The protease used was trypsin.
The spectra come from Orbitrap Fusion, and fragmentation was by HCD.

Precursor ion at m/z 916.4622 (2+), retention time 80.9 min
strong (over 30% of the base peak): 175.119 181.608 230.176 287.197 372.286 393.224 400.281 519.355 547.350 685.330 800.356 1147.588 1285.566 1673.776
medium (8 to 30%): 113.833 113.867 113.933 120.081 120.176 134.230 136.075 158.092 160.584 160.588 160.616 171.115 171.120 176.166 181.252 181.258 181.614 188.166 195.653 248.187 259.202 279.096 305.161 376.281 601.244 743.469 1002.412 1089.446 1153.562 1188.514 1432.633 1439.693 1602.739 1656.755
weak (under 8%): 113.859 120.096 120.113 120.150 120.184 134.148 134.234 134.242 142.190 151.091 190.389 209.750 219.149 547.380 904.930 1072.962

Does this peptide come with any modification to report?
Yes. The peptide carries the following: a TMT 6/10/11-plex tag on the N-terminus.

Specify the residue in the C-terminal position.
The residue is arginine (R).

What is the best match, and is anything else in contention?
[TMT6plex]-GLFPVSSDDYEAFR
Posterior probability: 99%

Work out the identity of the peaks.
120.08 [immonium F]; 136.08 [immonium Y]; 158.09 [y1-17]; 175.12 [y1]; 279.10 [int. DY]; 305.16 [y2-17]; 372.29 [a2]; 393.22 [y3]; 400.28 [b2]; 519.36 [a3]; 547.35 [b3]; 601.24 [int. PVSSDD]; 685.33 [y5]; 743.47 [b5]; 800.36 [y6]; 1002.41 [y8]; 1089.45 [y9]; 1147.59 [b9]; 1188.51 [y10]; 1285.57 [y11]; 1432.63 [y12]; 1439.69 [b11]

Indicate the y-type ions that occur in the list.
y1, y3, y5, y6, y8, y9, y10, y11 and y12.

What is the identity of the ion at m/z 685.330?
That's y5 at m/z 685.330, in other words the last 5 residues (YEAFR), charge 1+.